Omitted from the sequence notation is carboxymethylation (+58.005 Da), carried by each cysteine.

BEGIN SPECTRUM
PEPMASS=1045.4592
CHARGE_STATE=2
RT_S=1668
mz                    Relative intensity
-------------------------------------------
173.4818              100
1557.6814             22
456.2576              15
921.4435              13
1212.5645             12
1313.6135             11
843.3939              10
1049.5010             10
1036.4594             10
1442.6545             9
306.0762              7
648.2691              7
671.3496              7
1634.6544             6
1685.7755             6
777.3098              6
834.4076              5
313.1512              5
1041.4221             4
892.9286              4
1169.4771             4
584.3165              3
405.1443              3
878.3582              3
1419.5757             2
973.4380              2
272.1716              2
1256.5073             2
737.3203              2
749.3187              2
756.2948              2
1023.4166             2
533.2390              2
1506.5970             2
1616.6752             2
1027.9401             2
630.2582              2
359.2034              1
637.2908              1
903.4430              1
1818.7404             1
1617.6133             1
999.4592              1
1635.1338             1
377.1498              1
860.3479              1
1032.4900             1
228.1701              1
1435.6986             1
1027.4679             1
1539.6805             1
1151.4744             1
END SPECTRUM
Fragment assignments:
1557.68: y(13)
456.26: y(4)
921.44: y(8)
1212.56: y(10)
1313.61: y(11)
843.39: y(14)(2+)
1049.50: y(9)
1036.46: precursor-H2O(2+)
1442.65: y(12)
306.08: b(3)
648.27: b(6)
671.35: y(6)
1634.65: b(14)
1685.78: y(14)
777.31: b(7)
834.41: y(7)
313.15: int(SQP)
1041.42: b(9)
892.93: y(15)(2+)
1169.48: b(10)
584.32: y(5)
405.14: b(4)
878.36: b(8)
1419.58: b(12)
973.44: y(16)(2+)
272.17: y(2)
1256.51: b(11)
749.32: a(7)
1023.42: b(9)-H2O
533.24: b(5)
1506.60: b(13)
630.26: b(6)-H2O
359.20: y(3)
1818.74: b(16)
377.15: a(4)
860.35: b(8)-H2O
228.17: int(VK)
1539.68: y(13)-H2O
1151.47: b(10)-H2O
Likeliest peptide: SGCVKDETYQSYSQPSPR, confident
PTMs: only the fixed ones; Calculated mass: 2088.9058 Da; Error: -1.0 ppm; Backbone bonds with an ion: 15 of 17; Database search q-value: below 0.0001; Stretches of unproven order: S1-G2, P17-R18

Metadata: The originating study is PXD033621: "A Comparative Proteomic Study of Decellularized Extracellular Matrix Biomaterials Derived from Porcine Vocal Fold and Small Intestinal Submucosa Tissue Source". The sample was sourced from Sus scrofa. Sample details: material: vocal fold; treatment: decellularized. Enzyme used for proteolysis: trypsin. Instrument = Orbitrap Fusion.